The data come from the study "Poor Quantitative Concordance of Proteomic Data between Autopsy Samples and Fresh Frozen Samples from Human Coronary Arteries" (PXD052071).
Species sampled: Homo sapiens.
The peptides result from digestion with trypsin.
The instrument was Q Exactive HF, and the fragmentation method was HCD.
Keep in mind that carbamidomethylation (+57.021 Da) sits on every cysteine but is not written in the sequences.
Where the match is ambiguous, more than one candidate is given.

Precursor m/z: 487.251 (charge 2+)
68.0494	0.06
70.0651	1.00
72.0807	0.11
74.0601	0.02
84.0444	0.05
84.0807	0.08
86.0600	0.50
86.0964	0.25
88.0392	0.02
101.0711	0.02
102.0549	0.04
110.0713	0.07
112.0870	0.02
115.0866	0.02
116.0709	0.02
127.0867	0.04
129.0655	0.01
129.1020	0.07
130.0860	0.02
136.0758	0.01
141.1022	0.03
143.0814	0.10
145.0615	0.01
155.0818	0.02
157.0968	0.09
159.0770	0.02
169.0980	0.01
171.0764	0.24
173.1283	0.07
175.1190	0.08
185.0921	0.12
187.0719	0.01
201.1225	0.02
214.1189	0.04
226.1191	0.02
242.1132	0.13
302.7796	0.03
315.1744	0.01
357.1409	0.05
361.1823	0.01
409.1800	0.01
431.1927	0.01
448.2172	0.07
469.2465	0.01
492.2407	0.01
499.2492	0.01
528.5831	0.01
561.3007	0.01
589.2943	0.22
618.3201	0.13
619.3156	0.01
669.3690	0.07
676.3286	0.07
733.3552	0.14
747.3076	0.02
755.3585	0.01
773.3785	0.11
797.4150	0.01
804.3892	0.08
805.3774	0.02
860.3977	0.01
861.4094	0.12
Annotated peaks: 70.07: imm(P), 74.06: imm(T), 86.10: imm(L/I), 112.09: imm(R-NH3), 173.13: a2, 175.12: y1, 201.12: b2, 492.24: y4, 589.29: y5, 676.33: y6, 773.38: y7
What it could be: {"LSPSPTSQ[+0.9840]R": "85%"}
Theoretical neutral mass: 972.4876 Da
Cleavages seen: 5 of 8
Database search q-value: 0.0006
Taxon: Homo sapiens
Neutral mass: 972.487 Da